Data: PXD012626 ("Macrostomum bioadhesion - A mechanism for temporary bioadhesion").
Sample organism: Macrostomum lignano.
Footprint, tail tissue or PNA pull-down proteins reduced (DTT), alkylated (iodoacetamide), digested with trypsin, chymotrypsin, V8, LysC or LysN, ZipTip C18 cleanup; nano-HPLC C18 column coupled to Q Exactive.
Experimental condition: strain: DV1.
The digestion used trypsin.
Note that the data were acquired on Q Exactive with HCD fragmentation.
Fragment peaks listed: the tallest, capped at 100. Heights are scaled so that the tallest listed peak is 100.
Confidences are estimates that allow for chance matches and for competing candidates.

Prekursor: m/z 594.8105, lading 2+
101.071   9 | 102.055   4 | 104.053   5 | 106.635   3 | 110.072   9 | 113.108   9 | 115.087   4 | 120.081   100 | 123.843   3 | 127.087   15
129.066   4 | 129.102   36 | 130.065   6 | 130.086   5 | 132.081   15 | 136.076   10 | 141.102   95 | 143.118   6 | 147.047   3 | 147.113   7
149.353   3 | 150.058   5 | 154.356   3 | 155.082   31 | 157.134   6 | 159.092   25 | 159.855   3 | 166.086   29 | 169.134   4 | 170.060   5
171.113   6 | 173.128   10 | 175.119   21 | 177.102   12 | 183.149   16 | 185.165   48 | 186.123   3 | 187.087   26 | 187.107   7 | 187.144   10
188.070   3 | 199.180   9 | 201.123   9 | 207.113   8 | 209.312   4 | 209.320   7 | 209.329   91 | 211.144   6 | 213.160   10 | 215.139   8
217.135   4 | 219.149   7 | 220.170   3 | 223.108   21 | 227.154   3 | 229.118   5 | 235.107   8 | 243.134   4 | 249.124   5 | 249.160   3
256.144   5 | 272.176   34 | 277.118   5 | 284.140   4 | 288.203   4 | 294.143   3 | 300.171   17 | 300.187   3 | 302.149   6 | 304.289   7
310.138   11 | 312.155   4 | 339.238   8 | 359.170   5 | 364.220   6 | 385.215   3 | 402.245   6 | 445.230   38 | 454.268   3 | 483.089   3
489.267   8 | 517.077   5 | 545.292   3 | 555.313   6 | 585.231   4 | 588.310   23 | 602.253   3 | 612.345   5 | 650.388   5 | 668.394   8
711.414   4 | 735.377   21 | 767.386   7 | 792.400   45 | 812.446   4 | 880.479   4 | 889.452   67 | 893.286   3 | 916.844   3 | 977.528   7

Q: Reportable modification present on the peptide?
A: No, nothing to report.

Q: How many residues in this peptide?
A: Residue count: 10.

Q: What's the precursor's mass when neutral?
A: 1187.606 Da, found by subtracting 1.00728 from the m/z and multiplying the difference by 2.

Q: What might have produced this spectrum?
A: LWPGFGENIR
Certainty: 99%

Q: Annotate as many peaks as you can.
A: {"imm. E": 102.055, "imm. F": 120.081, "imm. W": 159.092, "y_1": 175.119, "a_2": 272.176, "y_2": 288.203, "b_2": 300.171, "internal PGF": 302.149, "internal PGFG": 359.170, "y_3-NH3": 385.215, "y_3": 402.245, "y_8++": 445.230, "y_5": 588.310, "internal PGFGEN": 602.253, "y_6": 735.377, "y_7": 792.400, "y_8": 889.452}